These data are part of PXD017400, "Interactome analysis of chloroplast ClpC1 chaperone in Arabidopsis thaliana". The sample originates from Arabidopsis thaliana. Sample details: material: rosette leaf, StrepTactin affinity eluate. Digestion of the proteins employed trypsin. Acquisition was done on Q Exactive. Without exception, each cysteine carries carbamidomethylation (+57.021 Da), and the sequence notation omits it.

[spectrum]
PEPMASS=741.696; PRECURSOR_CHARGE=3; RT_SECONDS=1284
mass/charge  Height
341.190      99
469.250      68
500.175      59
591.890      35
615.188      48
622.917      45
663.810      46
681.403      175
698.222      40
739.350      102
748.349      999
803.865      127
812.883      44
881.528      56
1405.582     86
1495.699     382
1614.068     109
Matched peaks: y3 341.19 | y4 469.25 | internal-PGDDDD 615.19 | y6 681.40 | y14-H2O++ 739.35 | y14++ 748.35 | y15-H2O++ 803.87 | y15++ 812.88 | y8 881.53 | y14 1495.70
Candidate: LGTVVEEPGDDDDTVLVQHGK - 90%
Molecular formula: C94H151N25O37; Explained intensity: 83%; Cleavages seen: 6 of 20; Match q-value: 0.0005; Precursor neutral mass: 2222.066 Da; Order not shown by the fragments: L1-E6, P8-D13, T14-V15, L16-V17, H19-K21